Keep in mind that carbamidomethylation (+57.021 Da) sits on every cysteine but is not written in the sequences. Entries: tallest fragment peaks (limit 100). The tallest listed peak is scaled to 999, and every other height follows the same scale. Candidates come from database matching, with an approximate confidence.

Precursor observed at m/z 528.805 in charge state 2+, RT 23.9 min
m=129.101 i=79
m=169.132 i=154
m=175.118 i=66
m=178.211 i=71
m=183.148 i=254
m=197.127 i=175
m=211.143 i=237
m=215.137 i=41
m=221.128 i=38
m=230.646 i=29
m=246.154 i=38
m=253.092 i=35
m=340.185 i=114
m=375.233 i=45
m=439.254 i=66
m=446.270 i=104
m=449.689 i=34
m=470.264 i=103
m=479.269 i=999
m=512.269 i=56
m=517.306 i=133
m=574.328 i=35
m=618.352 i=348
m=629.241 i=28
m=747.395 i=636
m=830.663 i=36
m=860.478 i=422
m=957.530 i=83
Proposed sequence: VPLETAATVR (confidence 99%)
Modified residues: none
Molecular formula: C46H81N13O15
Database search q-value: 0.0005
Protein match: ATPases involved in chromosome partitioning (MSMEI_0949, I7G4I1)
Neutral mass: 1055.595 Da
Order taken from the database: T8-V9
Fragment ions:
175.118  y1
375.233  y3
446.270  y4
517.306  y5
618.352  y6
747.395  y7
860.478  y8
957.530  y9
479.269  y9++
197.127  b2
439.254  b4
470.264  y9-H2O++
169.132  a2
183.148  int PL-CO
211.143  int PL
340.185  int PLE
512.269  int PLETA

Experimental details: Derived from Mycolicibacterium smegmatis. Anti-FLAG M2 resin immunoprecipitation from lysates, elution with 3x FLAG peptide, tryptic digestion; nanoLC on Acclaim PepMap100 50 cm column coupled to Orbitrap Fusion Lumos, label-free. Recorded for this sample: material: cells; genotype: CarD-FLAG; treatment: anhydrotetracycline induction; dose: 1 ng/mL anhydrotetracycline; time: stationary phase (24 h); medium: Middlebrook 7H9 with 0.2% glycerol and 0.05% Tween 80; extract: anti-FLAG immunoprecipitation eluate. Digested with trypsin. The peptide ions were fragmented by HCD; the mass spectrometer was Orbitrap Fusion Lumos.